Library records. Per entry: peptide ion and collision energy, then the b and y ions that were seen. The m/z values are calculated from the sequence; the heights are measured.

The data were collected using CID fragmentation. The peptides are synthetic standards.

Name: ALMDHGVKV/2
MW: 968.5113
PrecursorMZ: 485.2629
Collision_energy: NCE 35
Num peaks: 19
185.13 254 b2
246.18 270 y2
270.17 48 y5++
313.14 16 b6++
316.17 32 b3
327.68 32 y6++
345.25 63 y3
393.20 571 y7++
402.27 143 y4
426.72 714 b8++
431.20 143 b4
449.74 396 y8++
539.33 317 y5
568.25 79 b5
625.28 190 b6
654.36 333 y6
724.34 999 b7
785.40 777 y7
852.44 143 b8

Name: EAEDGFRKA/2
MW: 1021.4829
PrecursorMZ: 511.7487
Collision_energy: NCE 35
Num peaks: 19
201.09 120 b2
218.15 90 y2
289.67 270 y5++
330.13 40 b3
347.19 260 y6++
374.25 120 y3
403.18 450 b7++
411.71 450 y7++
445.16 230 b4
447.23 999 y8++
467.22 729 b8++
502.18 589 b5
521.32 160 y4
578.34 799 y5
649.25 10 b6
693.37 320 y6
805.35 140 b7
822.41 250 y7
893.45 60 y8

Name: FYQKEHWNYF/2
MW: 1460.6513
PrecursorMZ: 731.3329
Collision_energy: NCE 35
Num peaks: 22
311.14 100 b2
329.15 180 y2
417.20 20 b6++
439.20 110 b3
443.19 70 y3
448.19 40 y6++
510.24 30 b7++
512.24 40 y7++
567.29 280 b4
576.27 160 y8++
629.27 210 y4
648.79 999 b9++
657.80 350 y9++
696.34 190 b5
766.33 220 y5
833.39 360 b6
895.37 80 y6
1019.47 290 b7
1023.47 230 y7
1133.52 230 b8
1151.53 130 y8
1296.58 20 b9

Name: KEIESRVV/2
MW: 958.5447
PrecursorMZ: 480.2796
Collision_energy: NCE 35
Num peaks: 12
217.15 26 y2
258.14 91 b2
371.23 104 b3
372.21 117 b6++
373.26 26 y3
421.74 298 b7++
460.29 337 y4
500.27 65 b4
589.33 337 y5
702.41 947 y6
831.46 999 y7
842.47 26 b7

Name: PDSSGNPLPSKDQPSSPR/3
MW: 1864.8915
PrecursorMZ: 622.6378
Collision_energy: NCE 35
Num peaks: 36
213.09 94 b2
272.17 62 y2
300.12 42 b3
359.20 94 y3
387.15 31 b4
393.69 31 y7++
444.17 21 b5
446.24 62 y4
457.74 52 y8++
501.25 62 y9++
540.77 302 b11++
543.29 437 y5
549.78 531 y10++
558.22 270 b6
598.28 208 b12++
606.32 177 y11++
654.85 541 y12++
655.27 531 b7
662.31 114 b13++
671.35 229 y6
710.84 31 b14++
711.87 146 y13++
740.38 281 y14++
768.35 146 b8
783.90 198 y15++
786.37 135 y7
797.87 21 b16++
827.41 999 y16++
865.41 10 b9
884.93 479 y17++
914.47 10 y8
952.44 10 b10
1001.50 21 y9
1080.53 31 b11
1098.55 281 y10
1195.56 10 b12

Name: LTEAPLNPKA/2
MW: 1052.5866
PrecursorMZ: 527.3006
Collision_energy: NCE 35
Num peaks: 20
215.14 322 b2
218.15 17 y2
315.20 288 y3
320.19 68 y6++
344.18 186 b3
355.71 17 y7++
415.22 406 b4
420.23 119 y8++
429.25 169 y4
470.76 203 y9++
482.78 169 b9++
512.27 847 b5
542.33 51 y5
625.36 102 b6
639.38 999 y6
710.42 440 y7
739.40 169 b7
836.45 17 b8
839.46 898 y8
940.51 51 y9

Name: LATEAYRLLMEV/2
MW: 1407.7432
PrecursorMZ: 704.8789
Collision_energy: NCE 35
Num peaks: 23
247.13 60 y2
378.17 230 y3
459.76 10 b8++
486.26 40 b5
491.25 60 y4
516.30 60 b9++
562.29 20 y9++
581.82 110 b10++
604.34 100 y5
612.82 90 y10++
646.34 999 b11++
648.34 50 y11++
649.32 40 b6
760.44 70 y6
805.42 110 b7
918.50 120 b8
923.50 90 y7
994.54 50 y8
1031.59 709 b9
1123.58 20 y9
1162.63 380 b10
1224.63 20 y10
1291.67 40 b11

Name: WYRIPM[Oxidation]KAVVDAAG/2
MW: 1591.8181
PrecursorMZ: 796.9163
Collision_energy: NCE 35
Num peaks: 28
333.14 20 y4
350.15 20 b2
365.71 20 y8++
432.21 30 y5
439.23 10 y9++
487.75 30 y10++
496.26 30 b7++
506.25 340 b3
531.28 70 y6
581.32 170 b9++
602.31 90 y7
619.34 539 b4
622.34 140 y12++
630.85 260 b10++
688.36 719 b11++
703.88 130 y13++
716.39 50 b5
723.88 460 b12++
730.41 70 y8
759.40 999 b13++
863.42 160 b6
974.50 130 y10
991.52 160 b7
1062.56 180 b8
1087.58 50 y11
1161.62 230 b9
1243.68 20 y12
1260.69 50 b10

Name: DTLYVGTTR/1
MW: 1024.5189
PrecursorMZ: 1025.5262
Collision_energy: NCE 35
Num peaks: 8
330.17 10 b3
434.24 20 y4
493.23 30 b4
533.30 20 y5
592.30 20 b5
696.37 30 y6
809.45 30 y7
910.50 999 y8

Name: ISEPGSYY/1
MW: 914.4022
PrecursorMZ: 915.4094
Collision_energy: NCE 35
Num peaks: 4
571.27 40 b6
586.25 999 y5
715.29 60 y6
734.34 330 b7

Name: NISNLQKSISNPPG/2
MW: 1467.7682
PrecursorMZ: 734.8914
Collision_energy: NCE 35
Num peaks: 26
270.14 519 y3
384.19 50 y4
429.21 10 b4
471.22 30 y5
499.79 10 b9++
542.29 50 b5
543.30 10 b10++
577.81 10 y11++
584.30 20 y6
600.32 30 b11++
621.33 40 y12++
648.85 170 b12++
670.35 60 b6
671.34 60 y7
677.87 40 y13++
697.38 50 b13++
798.45 50 b7
799.43 90 y8
885.48 40 b8
927.49 80 y9
998.56 110 b9
1040.57 20 y10
1085.59 60 b10
1154.62 20 y11
1199.64 999 b11
1241.65 40 y12

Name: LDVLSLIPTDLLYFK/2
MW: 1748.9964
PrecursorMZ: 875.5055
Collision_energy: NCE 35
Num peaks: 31
294.18 40 y2
328.19 67 b3
441.27 80 b4
450.25 27 y7++
457.24 53 y3
498.77 67 y8++
528.30 53 b5
555.32 80 y9++
570.33 67 y4
611.86 40 y10++
641.39 333 b6
655.37 120 y11++
683.41 93 y5
711.92 253 y12++
754.47 493 b7
761.45 120 y13++
798.44 53 y6
818.96 93 y14++
851.52 53 b8
899.49 53 y7
952.57 27 b9
996.54 999 y8
1067.60 40 b10
1109.62 360 y9
1180.68 53 b11
1222.71 80 y10
1293.77 53 b12
1309.74 93 y11
1422.82 27 y12
1456.83 27 b13
1603.90 27 b14

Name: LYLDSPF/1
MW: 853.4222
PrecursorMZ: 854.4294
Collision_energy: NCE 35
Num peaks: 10
263.14 130 y2
277.15 70 b2
350.17 90 y3
390.24 70 b3
465.20 30 y4
505.27 60 b4
578.28 160 y5
592.30 999 b5
689.35 100 b6
741.35 40 y6